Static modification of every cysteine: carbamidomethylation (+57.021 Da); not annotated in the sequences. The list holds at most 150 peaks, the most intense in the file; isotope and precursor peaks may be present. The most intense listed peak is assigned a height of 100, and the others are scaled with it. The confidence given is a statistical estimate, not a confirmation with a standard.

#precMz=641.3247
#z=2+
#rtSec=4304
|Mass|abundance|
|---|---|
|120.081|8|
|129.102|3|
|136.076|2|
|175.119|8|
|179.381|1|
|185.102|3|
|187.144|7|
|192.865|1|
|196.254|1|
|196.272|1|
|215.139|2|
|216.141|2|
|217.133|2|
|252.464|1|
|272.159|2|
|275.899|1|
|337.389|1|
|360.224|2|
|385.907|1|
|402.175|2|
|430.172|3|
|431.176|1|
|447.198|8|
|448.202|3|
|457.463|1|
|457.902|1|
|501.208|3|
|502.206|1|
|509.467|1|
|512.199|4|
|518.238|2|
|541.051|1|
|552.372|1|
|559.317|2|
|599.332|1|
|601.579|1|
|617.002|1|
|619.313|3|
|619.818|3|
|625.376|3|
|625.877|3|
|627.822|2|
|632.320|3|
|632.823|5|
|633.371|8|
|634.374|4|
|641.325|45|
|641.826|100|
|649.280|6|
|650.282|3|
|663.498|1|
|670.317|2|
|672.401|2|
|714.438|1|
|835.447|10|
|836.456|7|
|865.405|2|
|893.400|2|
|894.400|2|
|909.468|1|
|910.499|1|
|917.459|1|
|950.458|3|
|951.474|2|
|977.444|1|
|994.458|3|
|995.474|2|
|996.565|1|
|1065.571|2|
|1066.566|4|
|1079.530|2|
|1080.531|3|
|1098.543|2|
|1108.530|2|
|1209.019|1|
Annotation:
120.08	imm(F)
175.12	y1+
185.10	b1+
187.14	int. TL-CO
215.14	int. TL
430.17	b3-NH3+
431.18	b3-NH3+ iso1
447.20	b3+
448.20	b3+ iso1
501.21	b4-NH3+
518.24	b4+
632.32	parent-H2O++
632.82	parent-NH3++
633.37	y5+
634.37	y5+ iso1
641.33	parent++
649.28	b5+
650.28	b5+ iso1
835.45	y7+
836.46	y7+ iso1
865.41	a7+
893.40	b7+
894.40	b7+ iso1
950.46	y8+
994.46	b8+
1079.53	y9-H2O+
1080.53	y9-NH3+
Putative peptide: [+27.9949]-RFDAMPFTLR (0.85)
Elemental formula: C58H88N16O15S
Calculated mass: 1280.6336 Da
Mass error: +1.0 ppm
Explained intensity: 46%
Backbone bonds with an ion: 8 of 9
Species: Mus musculus

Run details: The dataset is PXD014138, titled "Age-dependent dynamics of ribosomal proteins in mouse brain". This one is from Mus musculus. The protease used was trypsin. Data were collected on Orbitrap Fusion.